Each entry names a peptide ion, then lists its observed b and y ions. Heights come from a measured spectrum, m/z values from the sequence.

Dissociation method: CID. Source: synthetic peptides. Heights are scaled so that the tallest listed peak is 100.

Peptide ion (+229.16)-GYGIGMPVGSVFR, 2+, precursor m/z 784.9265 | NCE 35
287.192, 12 (b1)
322.187, 3 (y2)
421.256, 3 (y3)
450.255, 21 (b2)
475.250, 3 (y9^2)
507.276, 42 (b3)
508.288, 10 (y4)
560.303, 2 (y11^2)
565.309, 15 (y5)
620.361, 47 (b4)
641.834, 1 (y12^2)
664.378, 5 (y6)
677.382, 82 (b5)
761.430, 91 (y7)
808.422, 100 (b6)
892.471, 16 (y8)
905.475, 4 (b7)
949.492, 82 (y9)
1004.544, 22 (b8)
1061.565, 10 (b9)
1062.576, 17 (y10)
1119.598, 46 (y11)
1148.597, 14 (b10)
1247.666, 16 (b11)
1282.661, 16 (y12)
1394.734, 16 (b12)

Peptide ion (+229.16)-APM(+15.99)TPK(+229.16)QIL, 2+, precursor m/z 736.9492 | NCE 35
245.186, 2 (y2)
301.207, 93 (b1)
398.260, 2 (b2)
414.281, 1 (y5^2)
464.805, 6 (y6^2)
538.323, 5 (y7^2)
545.295, 6 (b3)
550.831, 14 (b6^2)
586.849, 74 (y8^2)
614.860, 40 (b7^2)
646.343, 11 (b4)
671.402, 77 (b8^2)
730.502, 2 (y4)
827.555, 64 (y5)
928.603, 22 (y6)
1075.638, 2 (y7)
1100.654, 1 (b6)
1172.691, 100 (y8)

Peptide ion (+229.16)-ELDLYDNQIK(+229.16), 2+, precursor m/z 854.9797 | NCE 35
359.213, 18 (b1)
376.276, 28 (y1)
472.297, 11 (b2)
489.360, 15 (y2)
587.324, 100 (b3)
617.418, 6 (y3)
700.408, 24 (b4)
731.461, 86 (y4)
863.471, 10 (b5)
978.498, 80 (b6)
1009.552, 22 (y6)
1092.541, 7 (b7)
1122.636, 65 (y7)
1220.600, 18 (b8)
1237.663, 15 (y8)
1333.684, 18 (b9)
1350.747, 14 (y9)

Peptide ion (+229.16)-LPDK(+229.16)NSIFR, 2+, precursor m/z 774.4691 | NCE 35
322.187, 2 (y2)
343.254, 47 (b1)
435.271, 2 (y3)
440.307, 1 (b2)
497.306, 86 (y6^2)
513.821, 1 (b5^2)
522.303, 5 (y4)
554.819, 3 (y7^2)
555.334, 81 (b3)
557.337, 7 (b6^2)
603.346, 35 (y8^2)
613.879, 12 (b7^2)
636.346, 4 (y5)
687.413, 24 (b8^2)
912.592, 3 (b4)
993.604, 90 (y6)
1026.635, 4 (b5)
1108.631, 3 (y7)
1113.667, 2 (b6)
1205.684, 100 (y8)
1226.751, 4 (b7)
1373.819, 18 (b8)

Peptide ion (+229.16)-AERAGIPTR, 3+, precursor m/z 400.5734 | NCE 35
175.119, 32 (y1)
187.113, 7 (y3^2)
243.655, 1 (y4^2)
272.166, 3 (y5^2)
276.167, 4 (y2)
293.679, 41 (b3^2)
301.207, 8 (b1)
329.198, 8 (b4^2)
357.708, 16 (b5^2)
373.219, 64 (y3)
385.735, 100 (y7^2)
414.250, 46 (b6^2)
430.250, 23 (b2)
450.257, 2 (y8^2)
462.777, 9 (b7^2)
486.303, 10 (y4)
513.301, 83 (b8^2)
543.325, 13 (y5)
614.362, 21 (y6)
714.410, 2 (b5)
827.494, 2 (b6)

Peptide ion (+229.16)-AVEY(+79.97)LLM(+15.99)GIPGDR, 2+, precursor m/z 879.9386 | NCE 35
301.207, 9 (b1)
347.167, 2 (y3)
400.276, 12 (b2)
444.220, 100 (y4)
529.318, 10 (b3)
557.304, 9 (y5)
614.326, 23 (y6)
615.783, 7 (y10^2)
680.304, 3 (y11^2)
729.839, 2 (y12^2)
761.361, 10 (y7)
772.348, 10 (b4)
885.432, 8 (b5)
987.529, 4 (y9)
998.516, 23 (b6)
1145.552, 16 (b7)
1202.573, 13 (b8)
1230.559, 8 (y10)
1315.657, 79 (b9)
1359.601, 5 (y11)
1412.710, 1 (b10)
1458.670, 5 (y12)
1469.731, 1 (b11)
1584.758, 12 (b12)

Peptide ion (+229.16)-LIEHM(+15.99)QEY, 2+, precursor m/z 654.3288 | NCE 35
343.254, 2 (b1)
362.142, 5 (y5^2)
435.241, 10 (b5^2)
439.182, 2 (y3)
456.338, 3 (b2)
499.271, 18 (b6^2)
563.792, 100 (b7^2)
585.381, 9 (b3)
586.218, 8 (y4)
722.440, 14 (b4)
723.277, 10 (y5)
852.319, 1 (y6)
869.475, 10 (b5)

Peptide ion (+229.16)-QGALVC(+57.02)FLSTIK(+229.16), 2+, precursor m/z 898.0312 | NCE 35
358.229, 25 (b1)
376.276, 65 (y1)
415.250, 22 (b2)
486.287, 60 (b3)
489.360, 30 (y2)
590.407, 31 (y3)
598.849, 4 (y8^2)
599.371, 88 (b4)
655.391, 1 (y9^2)
677.440, 67 (y4)
690.910, 2 (y10^2)
698.440, 92 (b5)
790.524, 38 (y5)
858.471, 34 (b6)
937.592, 33 (y6)
1005.539, 33 (b7)
1097.623, 100 (y7)
1118.623, 45 (b8)
1196.691, 61 (y8)
1205.655, 24 (b9)
1306.703, 13 (b10)
1309.775, 32 (y9)
1380.812, 11 (y10)
1419.787, 18 (b11)
1437.834, 54 (y11)

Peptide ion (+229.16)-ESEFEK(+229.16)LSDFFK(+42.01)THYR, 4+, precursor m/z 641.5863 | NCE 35
238.124, 1 (y3^2)
288.648, 3 (y4^2)
338.182, 12 (y2)
373.701, 6 (y5^2)
446.245, 1 (b2)
447.235, 8 (y6^2)
475.241, 15 (y3)
520.769, 29 (y7^2)
571.649, 4 (y11^3)
575.287, 10 (b3)
576.289, 40 (y4)
578.283, 4 (y8^2)
604.832, 40 (b6^2)
614.663, 6 (y12^3)
621.799, 3 (y9^2)
661.374, 9 (b7^2)
663.686, 4 (y13^3)
678.341, 1 (y10^2)
704.890, 9 (b8^2)
706.700, 2 (y14^3)
722.356, 6 (b4)
735.711, 1 (y15^3)
742.721, 8 (b14^3)
746.394, 25 (y5)
762.403, 100 (b9^2)
797.075, 9 (b15^3)
835.938, 40 (b10^2)
851.398, 2 (b5)
856.970, 3 (y11^2)
893.463, 10 (y6)
909.472, 25 (b11^2)
994.524, 7 (b12^2)
1040.531, 2 (y7)
1045.048, 3 (b13^2)
1155.558, 3 (y8)
1242.590, 3 (y9)

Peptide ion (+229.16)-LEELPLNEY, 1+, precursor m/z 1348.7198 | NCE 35
472.297, 25 (b2)
601.339, 82 (b3)
635.304, 8 (y5)
714.424, 100 (b4)
748.388, 2 (y6)
811.476, 8 (b5)
924.560, 13 (b6)
1038.603, 13 (b7)
1167.646, 17 (b8)

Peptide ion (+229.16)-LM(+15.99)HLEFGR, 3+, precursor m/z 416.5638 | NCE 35
311.171, 15 (y5^2)
314.178, 64 (b3^2)
343.254, 6 (b1)
370.720, 39 (b4^2)
379.209, 45 (y3)
435.241, 24 (b5^2)
490.290, 24 (b2)
508.251, 100 (y4)
508.775, 30 (b6^2)
621.336, 36 (y5)
627.349, 42 (b3)

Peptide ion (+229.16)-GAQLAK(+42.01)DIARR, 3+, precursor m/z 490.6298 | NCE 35
166.114, 1 (y2^2)
175.119, 25 (y1)
201.632, 5 (y3^2)
258.174, 94 (y4^2)
287.192, 6 (b1)
315.688, 8 (y5^2)
331.220, 4 (y2)
358.229, 21 (b2)
400.741, 6 (y6^2)
402.257, 10 (y3)
420.761, 5 (b6^2)
436.259, 9 (y7^2)
478.274, 3 (b7^2)
486.287, 14 (b3)
515.341, 11 (y4)
556.830, 2 (y9^2)
570.335, 12 (b9^2)
592.349, 2 (y10^2)
599.371, 40 (b4)
630.368, 8 (y5)
648.385, 100 (b10^2)
670.409, 40 (b5)
800.474, 4 (y6)
840.514, 5 (b6)
955.541, 42 (b7)
1068.625, 2 (b8)
1139.662, 2 (b9)

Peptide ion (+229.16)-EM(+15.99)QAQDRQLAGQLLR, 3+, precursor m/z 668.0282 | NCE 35
527.828, 100 (y9^2)
801.399, 17 (b12^2)
857.941, 17 (b13^2)
914.483, 33 (b14^2)
948.429, 17 (b6)

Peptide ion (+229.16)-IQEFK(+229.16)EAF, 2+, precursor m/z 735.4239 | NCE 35
343.254, 14 (b1)
471.313, 14 (b2)
552.845, 22 (b5^2)
600.355, 22 (b3)
617.366, 100 (b6^2)
652.884, 62 (b7^2)
723.424, 7 (y4)
747.424, 6 (b4)
870.492, 27 (y5)
999.535, 16 (y6)
1127.593, 35 (y7)